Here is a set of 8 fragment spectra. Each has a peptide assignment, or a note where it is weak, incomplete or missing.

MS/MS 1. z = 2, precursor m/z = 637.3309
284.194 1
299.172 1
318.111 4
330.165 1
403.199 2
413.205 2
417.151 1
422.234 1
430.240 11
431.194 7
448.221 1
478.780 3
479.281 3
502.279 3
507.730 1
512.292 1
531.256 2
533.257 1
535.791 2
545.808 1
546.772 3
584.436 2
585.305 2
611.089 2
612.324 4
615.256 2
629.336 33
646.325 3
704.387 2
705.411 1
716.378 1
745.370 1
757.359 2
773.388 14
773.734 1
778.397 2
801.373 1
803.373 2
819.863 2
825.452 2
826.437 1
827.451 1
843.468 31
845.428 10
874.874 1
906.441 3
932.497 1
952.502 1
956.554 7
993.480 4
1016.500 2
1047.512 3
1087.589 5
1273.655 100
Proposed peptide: DAMLK[hydroxyisobutyryl]QAPASR
Posterior probability: 0.90
What each peak is:
318.111 b3+
403.199 a4+
422.234 y7++
430.240 y4+
431.194 b4+
478.780 y8++
479.281 y8++ isotope
535.791 y9-NH3++
629.336 y6+
773.388 b6+
825.452 y7-H2O+
826.437 y7-NH3+
843.468 y7+
956.554 y8+
1087.589 y9+
1273.655 parent+

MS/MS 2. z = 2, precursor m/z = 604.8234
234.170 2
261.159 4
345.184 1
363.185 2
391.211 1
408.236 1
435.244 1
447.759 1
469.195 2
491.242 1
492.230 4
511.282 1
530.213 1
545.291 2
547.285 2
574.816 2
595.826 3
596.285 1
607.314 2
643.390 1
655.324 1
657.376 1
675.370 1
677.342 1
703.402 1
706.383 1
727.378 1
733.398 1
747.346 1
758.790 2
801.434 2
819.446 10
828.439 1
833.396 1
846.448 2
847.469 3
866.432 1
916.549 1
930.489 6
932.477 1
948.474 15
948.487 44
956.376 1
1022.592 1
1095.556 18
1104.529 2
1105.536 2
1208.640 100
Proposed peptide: LFEK[hydroxyisobutyryl]LESEK
Posterior probability: 0.90
What each peak is:
261.159 b2+
363.185 y3+
492.230 y4+
801.434 y6-H2O+
819.446 y6+
948.487 y7+
1095.556 y8+
1208.640 parent+

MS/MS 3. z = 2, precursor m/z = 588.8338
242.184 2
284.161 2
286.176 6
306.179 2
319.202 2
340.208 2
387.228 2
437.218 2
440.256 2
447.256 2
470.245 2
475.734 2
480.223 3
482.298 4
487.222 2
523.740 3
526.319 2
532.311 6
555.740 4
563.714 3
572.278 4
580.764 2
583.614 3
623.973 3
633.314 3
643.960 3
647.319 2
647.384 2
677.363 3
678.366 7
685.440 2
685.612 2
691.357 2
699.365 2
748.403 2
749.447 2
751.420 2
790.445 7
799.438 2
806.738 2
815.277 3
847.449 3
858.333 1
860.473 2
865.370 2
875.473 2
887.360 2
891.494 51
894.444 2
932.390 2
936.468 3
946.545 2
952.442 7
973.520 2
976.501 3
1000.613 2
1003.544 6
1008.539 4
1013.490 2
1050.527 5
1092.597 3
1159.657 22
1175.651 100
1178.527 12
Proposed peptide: AK[hydroxyisobutyryl]TLATWATK
Posterior probability: 0.40
Other contenders: something unlisted (0.60)
What each peak is:
286.176 b2+
319.202 y3+
387.228 b3+
482.298 b4-H2O+
677.363 y6+
790.445 y7+
891.494 y8+

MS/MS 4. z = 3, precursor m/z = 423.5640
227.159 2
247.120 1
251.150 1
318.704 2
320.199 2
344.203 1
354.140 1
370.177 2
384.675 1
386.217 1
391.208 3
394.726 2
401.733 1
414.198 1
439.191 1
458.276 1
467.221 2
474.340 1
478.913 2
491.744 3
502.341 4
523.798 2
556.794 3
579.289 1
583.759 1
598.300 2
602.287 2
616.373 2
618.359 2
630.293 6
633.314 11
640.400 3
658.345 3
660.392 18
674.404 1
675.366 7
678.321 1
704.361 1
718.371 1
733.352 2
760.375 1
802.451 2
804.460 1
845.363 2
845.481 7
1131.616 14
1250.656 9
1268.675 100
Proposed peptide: HSEIYHK[hydroxyisobutyryl]LR
Posterior probability: 0.40
Other contenders: something unlisted (0.60)
What each peak is:
320.199 y4++
354.140 b3+
401.733 y5++
458.276 y6++
467.221 b4+
502.341 y3+
630.293 b5+
802.451 y5+
1131.616 y8+
1268.675 parent+

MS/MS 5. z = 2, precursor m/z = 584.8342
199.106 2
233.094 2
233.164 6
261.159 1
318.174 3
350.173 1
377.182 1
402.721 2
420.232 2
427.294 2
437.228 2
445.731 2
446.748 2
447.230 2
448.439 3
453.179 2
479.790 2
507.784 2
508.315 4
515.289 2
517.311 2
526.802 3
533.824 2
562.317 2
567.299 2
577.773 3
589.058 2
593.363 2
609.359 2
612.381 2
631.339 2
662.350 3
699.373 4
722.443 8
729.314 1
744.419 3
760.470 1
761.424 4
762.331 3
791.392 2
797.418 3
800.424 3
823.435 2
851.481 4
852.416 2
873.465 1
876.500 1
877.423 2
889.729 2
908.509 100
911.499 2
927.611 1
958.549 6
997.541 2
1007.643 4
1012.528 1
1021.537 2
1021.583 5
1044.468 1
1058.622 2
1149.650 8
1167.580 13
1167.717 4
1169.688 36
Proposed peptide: FIGELTK[hydroxyisobutyryl]FK
Posterior probability: 0.65
Other contenders: FIGELTKFK[hydroxyisobutyryl] (0.20)
Localization is not certain.
What each peak is, taking the likeliest candidate:
233.164 a2+
261.159 b2+
447.230 b4+
508.315 y3+
609.359 y4+
722.443 y5+
851.481 y6+
908.509 y7+
1021.583 y8+

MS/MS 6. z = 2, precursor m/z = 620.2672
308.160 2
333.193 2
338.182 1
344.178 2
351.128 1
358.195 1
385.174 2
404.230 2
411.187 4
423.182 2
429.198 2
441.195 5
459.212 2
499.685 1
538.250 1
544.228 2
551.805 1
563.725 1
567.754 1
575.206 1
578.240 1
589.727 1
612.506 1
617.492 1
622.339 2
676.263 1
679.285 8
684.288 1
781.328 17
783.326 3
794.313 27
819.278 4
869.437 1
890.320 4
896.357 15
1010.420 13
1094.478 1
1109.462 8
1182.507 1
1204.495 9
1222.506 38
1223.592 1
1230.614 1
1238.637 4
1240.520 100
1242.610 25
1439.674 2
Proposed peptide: EK[hydroxyisobutyryl]DPEGC[Carbamidomethyl]YR
Posterior probability: 0.40
Other contenders: something unlisted (0.60)
What each peak is:
338.182 y2+
344.178 b2+
441.195 b3-H2O+
459.212 b3+
538.250 b4-H2O+
684.288 y5+
781.328 y6+
896.357 y7+

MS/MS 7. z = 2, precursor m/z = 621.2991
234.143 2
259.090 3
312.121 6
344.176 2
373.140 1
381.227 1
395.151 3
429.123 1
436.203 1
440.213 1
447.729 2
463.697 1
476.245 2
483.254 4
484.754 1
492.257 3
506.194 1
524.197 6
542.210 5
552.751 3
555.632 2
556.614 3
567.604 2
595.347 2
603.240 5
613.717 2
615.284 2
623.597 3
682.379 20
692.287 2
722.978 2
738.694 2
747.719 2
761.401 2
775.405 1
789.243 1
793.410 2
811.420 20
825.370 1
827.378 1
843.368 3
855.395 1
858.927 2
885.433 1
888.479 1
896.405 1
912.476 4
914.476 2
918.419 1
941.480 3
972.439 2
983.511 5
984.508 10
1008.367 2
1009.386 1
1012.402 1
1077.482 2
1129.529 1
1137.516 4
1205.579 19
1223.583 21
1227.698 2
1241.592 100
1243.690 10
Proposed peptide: EEATESK[hydroxyisobutyryl]FSK
Posterior probability: 0.90
What each peak is:
234.143 y2+
259.090 b2+
312.121 b3-H2O+
447.729 y7-H2O++
483.254 y8-H2O++
492.257 y8++
542.210 b5-H2O+
595.347 y4+
682.379 y5+
793.410 y6-H2O+
811.420 y6+
843.368 b7-H2O+
912.476 y7+
983.511 y8+
1077.482 b9-H2O+
1241.592 parent+

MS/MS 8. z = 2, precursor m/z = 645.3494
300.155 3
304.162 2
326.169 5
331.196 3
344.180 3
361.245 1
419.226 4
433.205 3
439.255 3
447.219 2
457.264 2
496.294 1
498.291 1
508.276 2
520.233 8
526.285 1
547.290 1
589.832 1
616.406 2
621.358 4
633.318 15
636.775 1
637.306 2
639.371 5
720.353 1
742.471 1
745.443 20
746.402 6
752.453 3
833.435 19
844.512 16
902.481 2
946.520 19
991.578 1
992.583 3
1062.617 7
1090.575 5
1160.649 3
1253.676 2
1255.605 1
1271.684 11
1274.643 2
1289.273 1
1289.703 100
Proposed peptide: EK[hydroxyisobutyryl]LSILSEER
Posterior probability: 0.90
What each peak is:
304.162 y2+
326.169 b2-H2O+
344.180 b2+
433.205 y3+
439.255 b3-H2O+
457.264 b3+
520.233 y4+
526.285 b4-H2O+
633.318 y5+
639.371 b5-H2O+
746.402 y6+
752.453 b6-H2O+
833.435 y7+
946.520 y8+
1160.649 y9+

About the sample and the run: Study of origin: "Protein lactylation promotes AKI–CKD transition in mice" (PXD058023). The sample was prepared from Mus musculus. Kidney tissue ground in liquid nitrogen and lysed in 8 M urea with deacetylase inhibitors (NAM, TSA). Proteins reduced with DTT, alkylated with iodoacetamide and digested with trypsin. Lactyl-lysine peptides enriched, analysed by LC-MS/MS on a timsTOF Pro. The peptides come from proteins digested with trypsin. Analysis was carried out on timsTOF Pro. Multiply charged fragments may be listed at their singly charged m/z, since the data were charge-deconvoluted.